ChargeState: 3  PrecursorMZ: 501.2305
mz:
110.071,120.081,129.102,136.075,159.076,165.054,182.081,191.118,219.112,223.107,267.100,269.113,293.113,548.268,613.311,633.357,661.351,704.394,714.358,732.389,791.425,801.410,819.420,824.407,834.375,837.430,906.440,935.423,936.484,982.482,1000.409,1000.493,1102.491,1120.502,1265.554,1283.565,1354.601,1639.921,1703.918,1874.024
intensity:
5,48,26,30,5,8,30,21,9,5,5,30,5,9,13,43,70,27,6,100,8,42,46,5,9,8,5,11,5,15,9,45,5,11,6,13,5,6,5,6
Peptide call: FAYGQTGSGKTHTM(ox)
Confidence: 0.90
Elemental formula: C64H96N18O22S
Backbone bonds with an ion: 6 of 13
Precursor neutral mass: 1500.670 Da
Order not shown by the fragments: G4-Q5, G7-H12, T13-M14
Ions assigned: 110.07 = imm(H); 120.08 = imm(F); 136.08 = imm(Y); 191.12 = a2+; 219.11 = b2+; 267.10 = y2+; 834.38 = y8+; 935.42 = y9+; 1102.49 = y11-H2O+; 1120.50 = y11+; 1265.55 = y12-H2O+; 1283.57 = y12+; 1354.60 = y13+

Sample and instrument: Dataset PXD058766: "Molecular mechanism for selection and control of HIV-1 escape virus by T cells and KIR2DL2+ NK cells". Species in the dataset: Homo sapiens and Human immunodeficiency virus 1. Sample conditions: strain: CD4.221-C*12:02; material: B lymphoblastoid cells; treatment: HIV-1 NL4-3 infection; genotype: virus wild type; time: 3 days post infection; extract: HLA class I peptides (W6/32 immunoprecipitation); fraction: odd fraction pool. There was no protease digestion in this experiment. Data were collected on Q Exactive HF.